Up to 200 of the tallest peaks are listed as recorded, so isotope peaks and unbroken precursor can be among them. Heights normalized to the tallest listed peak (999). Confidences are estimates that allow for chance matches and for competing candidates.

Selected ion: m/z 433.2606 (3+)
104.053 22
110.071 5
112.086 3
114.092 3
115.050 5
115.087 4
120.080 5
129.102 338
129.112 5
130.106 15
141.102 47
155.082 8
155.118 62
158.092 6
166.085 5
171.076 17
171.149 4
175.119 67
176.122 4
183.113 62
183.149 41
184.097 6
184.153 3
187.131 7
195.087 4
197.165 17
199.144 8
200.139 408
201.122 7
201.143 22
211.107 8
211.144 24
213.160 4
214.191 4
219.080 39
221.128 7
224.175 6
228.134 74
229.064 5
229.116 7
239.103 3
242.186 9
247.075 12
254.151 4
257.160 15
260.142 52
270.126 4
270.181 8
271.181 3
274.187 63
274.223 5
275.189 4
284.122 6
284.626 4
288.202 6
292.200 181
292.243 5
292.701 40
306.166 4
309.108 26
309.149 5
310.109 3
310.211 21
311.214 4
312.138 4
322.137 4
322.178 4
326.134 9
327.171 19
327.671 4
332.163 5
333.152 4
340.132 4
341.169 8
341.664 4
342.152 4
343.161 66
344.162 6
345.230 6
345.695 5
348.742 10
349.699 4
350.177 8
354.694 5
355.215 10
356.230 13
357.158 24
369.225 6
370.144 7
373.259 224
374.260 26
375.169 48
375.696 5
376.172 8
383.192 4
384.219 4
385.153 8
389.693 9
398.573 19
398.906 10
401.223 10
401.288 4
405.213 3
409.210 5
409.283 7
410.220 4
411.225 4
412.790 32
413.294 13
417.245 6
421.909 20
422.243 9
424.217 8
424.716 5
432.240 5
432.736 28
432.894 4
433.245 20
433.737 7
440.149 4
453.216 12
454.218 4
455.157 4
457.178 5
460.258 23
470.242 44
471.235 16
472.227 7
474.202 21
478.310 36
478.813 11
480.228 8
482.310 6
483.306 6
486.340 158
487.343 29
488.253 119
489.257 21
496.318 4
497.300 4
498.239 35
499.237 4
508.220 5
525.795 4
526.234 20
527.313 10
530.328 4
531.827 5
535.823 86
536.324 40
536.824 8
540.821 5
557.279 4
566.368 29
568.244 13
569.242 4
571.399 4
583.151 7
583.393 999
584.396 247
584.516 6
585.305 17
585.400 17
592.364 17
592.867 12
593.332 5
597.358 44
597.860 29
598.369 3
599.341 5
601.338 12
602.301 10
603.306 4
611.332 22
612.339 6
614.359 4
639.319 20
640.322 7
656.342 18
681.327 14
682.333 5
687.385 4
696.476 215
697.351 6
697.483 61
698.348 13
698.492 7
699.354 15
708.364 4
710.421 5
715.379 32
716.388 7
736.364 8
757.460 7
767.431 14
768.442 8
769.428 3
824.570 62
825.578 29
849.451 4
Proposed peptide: NIDMKIPLVVR (0.99)
Mods: none | Chemical formula: C58H104N16O15S | Monoisotopic mass: 1296.7588 Da | Explained intensity: 71% | Backbone bonds with an ion: 10 of 10 | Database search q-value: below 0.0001 | Organism: Akkermansia muciniphila | Measured neutral mass: 1296.760 Da | Order taken from the database: none
Fragment ions:
583.39	y5+
200.14	a2+
584.40	y5+ M+1
373.26	y3+
696.48	y6+
292.20	y5++
486.34	y4+
488.25	int IDMK
535.82	y9++
228.13	b2+
175.12	y1+
343.16	b3+
274.19	y2+
824.57	y7+
697.48	y6+ M+1
260.14	int MK
375.17	int DMK
183.15	int IP-CO
292.70	y5++ M+1
536.32	y9++ M+1
219.08	int DM-CO
478.31	y8++
412.79	y7++
715.38	b6+
566.37	y5-NH3+
487.34	y4+ M+1
825.58	y7+ M+1
374.26	y3+ M+1
211.14	int IP
201.14	a2+ M+1
104.05	imm(M)
474.20	b4+
489.26	int IDMK M+1
310.21	int PLV
585.40	y5+ M+2
592.36	y10++
257.16	y2-NH3+
413.29	y7++ M+1
356.23	y3-NH3+
698.35	b6-NH3+
247.08	int DM
592.87	y10++ M+1
478.81	y8++ M+1
348.74	y6++
602.30	b5+
527.31	y9-NH3++
242.19	int KI
326.13	b3-NH3+
536.82	y9++ M+2
376.17	int DMK M+1
199.14	int VV
211.11	b2-NH3+
716.39	b6+ M+1
229.12	int ID
409.28	int PLVV
187.13	y3++
698.49	y6+ M+2
201.12	int ID-CO
344.16	b3+ M+1
158.09	y1-NH3+
457.18	b4-NH3+
171.15	int VV-CO
214.19	int KI-CO
311.21	int PLV M+1
176.12	y1+ M+1
275.19	y2+ M+1
687.39	a6+
603.31	b5+ M+1
213.16	int LV
184.15	int IP-CO M+1
112.09	imm(R-NH3)

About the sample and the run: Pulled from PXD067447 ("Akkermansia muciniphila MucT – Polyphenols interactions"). The sample comes from Akkermansia muciniphila ATCC BAA-835. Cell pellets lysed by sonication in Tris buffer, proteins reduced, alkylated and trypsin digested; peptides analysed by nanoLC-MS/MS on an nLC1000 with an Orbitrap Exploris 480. Proteolysis: trypsin. Precursors were fragmented using HCD; instrument: Orbitrap Exploris 480.